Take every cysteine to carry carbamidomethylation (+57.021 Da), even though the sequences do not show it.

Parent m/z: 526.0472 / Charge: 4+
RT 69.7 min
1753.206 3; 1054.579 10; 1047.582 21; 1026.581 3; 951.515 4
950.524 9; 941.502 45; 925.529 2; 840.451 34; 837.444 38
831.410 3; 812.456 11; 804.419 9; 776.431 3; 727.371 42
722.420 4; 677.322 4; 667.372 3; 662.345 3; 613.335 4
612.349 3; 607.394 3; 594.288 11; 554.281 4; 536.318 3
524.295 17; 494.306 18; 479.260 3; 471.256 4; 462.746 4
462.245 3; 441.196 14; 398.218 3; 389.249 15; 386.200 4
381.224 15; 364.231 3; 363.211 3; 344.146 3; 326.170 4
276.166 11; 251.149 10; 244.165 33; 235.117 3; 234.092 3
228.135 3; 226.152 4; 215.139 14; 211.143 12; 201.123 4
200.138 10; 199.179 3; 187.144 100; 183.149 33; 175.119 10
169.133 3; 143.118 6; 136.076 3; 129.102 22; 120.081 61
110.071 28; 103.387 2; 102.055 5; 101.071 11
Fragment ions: 110.071 = H immonium; 129.102 = y1-H2O; 183.149 = internal IP-CO; 187.144 = a2; 200.138 = internal LN-CO; 211.143 = internal IP; 215.139 = b2; 226.152 = y2-H2O; 228.135 = internal LN; 235.117 = internal HP; 244.165 = y2; 251.149 = internal IH; 326.170 = internal PIN(deam); 344.146 = internal LDD; 363.211 = y3-H2O; 364.231 = internal IIH; 381.224 = y3; 441.196 = internal PIN(deam)D; 462.245 = b8-H2O^2; 462.746 = b8-NH3^2; 471.256 = b8^2; 479.260 = internal DIIH; 494.306 = y4; 524.295 = y9^2; 554.281 = internal PIN(deam)DI; 607.394 = y5; 667.372 = y17^3; 722.420 = y6; 837.444 = y7; 941.502 = b8; 950.524 = y8; 1047.582 = y9; 1054.579 = b9
Call: TLDDRLLNIPIN(deam)DIIHPK [99%]
Mass error: +0.9 ppm
Bond coverage: 11 of 17
Residues whose order the peaks leave open: D3-N8, P17-K18

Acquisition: Sample: Homo sapiens. The sample: material: ejaculated spermatozoa. Digest: trypsin. Fragmented by HCD.